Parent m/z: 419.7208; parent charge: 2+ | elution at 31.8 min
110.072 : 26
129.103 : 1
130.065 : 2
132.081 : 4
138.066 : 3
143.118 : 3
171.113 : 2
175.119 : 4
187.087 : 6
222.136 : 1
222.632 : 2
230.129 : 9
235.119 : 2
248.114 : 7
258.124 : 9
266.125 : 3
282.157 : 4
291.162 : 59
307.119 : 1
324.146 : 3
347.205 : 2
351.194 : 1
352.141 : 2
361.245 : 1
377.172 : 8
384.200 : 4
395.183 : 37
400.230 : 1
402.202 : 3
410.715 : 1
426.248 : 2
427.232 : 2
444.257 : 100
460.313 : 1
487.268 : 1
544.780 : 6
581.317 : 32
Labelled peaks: y1 +R 175.12 | y3 +TA 347.21 | y4 +P 444.26 | y4^2+ 222.63 | y5 +H 581.32 | y5^2+ 291.16 | y6^2+ +W 384.20 | b2 +AW 258.12 | b3 +H 395.18 | y4-H2O 426.25 | y4-NH3 427.23 | y5-H2O^2+ 282.16 | b3-H2O 377.17 | a2 230.13 | prec-H2O^2+ 410.72 | int. HP 235.12 | int. WH 324.15 | immonium H 110.07
Hits: {"AWHPTAR": "very high"}
Calculated mass: 837.4246 Da
Bond coverage: 5 of 6
Precursor neutral mass: 837.427 Da
Order not fixed by the main ion series: T5-A6

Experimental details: The specimen is from Homo sapiens. Precursor fragmentation: HCD.